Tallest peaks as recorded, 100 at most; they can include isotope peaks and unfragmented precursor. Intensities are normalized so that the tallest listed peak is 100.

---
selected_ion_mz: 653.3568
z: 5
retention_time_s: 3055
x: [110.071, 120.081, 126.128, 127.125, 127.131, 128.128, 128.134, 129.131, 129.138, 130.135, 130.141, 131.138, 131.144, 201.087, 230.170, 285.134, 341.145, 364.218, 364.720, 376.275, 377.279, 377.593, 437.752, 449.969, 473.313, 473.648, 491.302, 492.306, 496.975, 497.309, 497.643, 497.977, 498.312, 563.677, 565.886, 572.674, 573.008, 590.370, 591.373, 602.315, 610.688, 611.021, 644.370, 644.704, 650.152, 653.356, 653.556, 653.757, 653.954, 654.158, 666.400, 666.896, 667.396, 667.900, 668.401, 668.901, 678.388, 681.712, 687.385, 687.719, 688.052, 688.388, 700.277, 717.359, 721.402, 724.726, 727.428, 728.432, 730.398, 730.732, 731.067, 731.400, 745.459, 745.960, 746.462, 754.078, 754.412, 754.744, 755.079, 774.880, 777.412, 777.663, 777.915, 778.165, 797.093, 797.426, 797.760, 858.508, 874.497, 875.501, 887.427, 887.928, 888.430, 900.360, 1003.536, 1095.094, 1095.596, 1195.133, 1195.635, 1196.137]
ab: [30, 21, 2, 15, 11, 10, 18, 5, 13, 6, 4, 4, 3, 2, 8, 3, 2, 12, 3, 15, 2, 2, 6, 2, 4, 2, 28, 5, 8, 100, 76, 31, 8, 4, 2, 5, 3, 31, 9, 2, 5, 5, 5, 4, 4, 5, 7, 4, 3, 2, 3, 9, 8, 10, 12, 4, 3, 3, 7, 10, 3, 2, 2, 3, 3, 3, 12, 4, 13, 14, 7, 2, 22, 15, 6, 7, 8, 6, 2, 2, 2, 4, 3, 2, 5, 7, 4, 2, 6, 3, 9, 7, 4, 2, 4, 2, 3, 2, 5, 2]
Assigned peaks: y1 +K(+229.16) = 376.275 | y2 +D = 491.302 | y3 +V = 590.370 | y4 +H = 727.428 | y4 2+ = 364.218 | y5 +F = 874.497 | y5 2+ = 437.752 | y6 +E = 1003.536 | y8 2+ +EA = 602.315 | y10 2+ +TE = 717.359 | y13 2+ +PEN = 887.427 | b3 2+ +(+229.16)-WK(+229.16)K(+229.16) = 565.886 | b3 3+ = 377.593 | b6 2+ +PFD = 745.459 | b6 3+ = 497.309 | b8 2+ +PE = 858.508 | b8 3+ = 572.674 | b9 3+ +N = 610.688 | b10 3+ +T = 644.370 | b11 3+ +E = 687.385 | b12 2+ +E = 1095.094 | b12 3+ = 730.398 | b13 3+ +A = 754.078 | b14 2+ +E = 1195.133 | b14 3+ = 797.093 | precursor 5+ = 653.356 | int(EA) = 201.087 | int(FH) = 285.134 | int(PEN) = 341.145 | int(PENTEE) = 700.277 | imm H = 110.071 | imm F = 120.081 | cleaved tag = 230.170 | reporter = 126.128 | reporter = 127.125 | reporter = 127.131 | reporter = 128.128 | reporter = 128.134 | reporter = 129.131 | reporter = 129.138 | reporter = 130.135 | reporter = 130.141 | reporter = 131.138 | reporter = 131.144 | y4 2+ M+1 = 364.720 | y1 M+1 = 377.279 | y2 M+1 = 492.306 | b6 3+ M+1 = 497.643 | b6 3+ M+2 = 497.977 | b6 3+ M+3 = 498.312 | b8 3+ M+1 = 573.008 | y3 M+1 = 591.373 | b9 3+ M+1 = 611.021 | b10 3+ M+1 = 644.704 | precursor 5+ M+1 = 653.556 | precursor 5+ M+2 = 653.757 | precursor 5+ M+3 = 653.954 | b11 3+ M+1 = 687.719 | b11 3+ M+2 = 688.052 | b11 3+ M+3 = 688.388 | y4 M+1 = 728.432 | b12 3+ M+1 = 730.732 | b12 3+ M+2 = 731.067 | b12 3+ M+3 = 731.400 | b6 2+ M+1 = 745.960 | b6 2+ M+2 = 746.462 | b13 3+ M+1 = 754.412 | b13 3+ M+2 = 754.744 | b13 3+ M+3 = 755.079 | b14 3+ M+1 = 797.426 | b14 3+ M+2 = 797.760 | y5 M+1 = 875.501 | y13 2+ M+1 = 887.928 | y13 2+ M+2 = 888.430 | b12 2+ M+1 = 1095.596 | b14 2+ M+1 = 1195.635 | b14 2+ M+2 = 1196.137
Peptide call: (+229.16)-WK(+229.16)K(+229.16)PFDPENTEEAEFHVDK(+229.16)
Reliability: confident
Also possible: none in contention
Mass error: -0.2 ppm
Matched intensity: 88%
Bonds covered: 13 of 18
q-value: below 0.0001
Source protein: Alpha-1-antitrypsin 1-2 (Serpina1b, P22599)
Species: Mus musculus

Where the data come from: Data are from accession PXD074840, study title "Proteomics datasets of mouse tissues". Sample source (organism): Mus musculus. Experimental condition: strain: C57BL/6N; sex: male and female mixed in TMT set. Protein digestion was performed with trypsin. Fragment spectra were generated by HCD and measured on Orbitrap Exploris 240.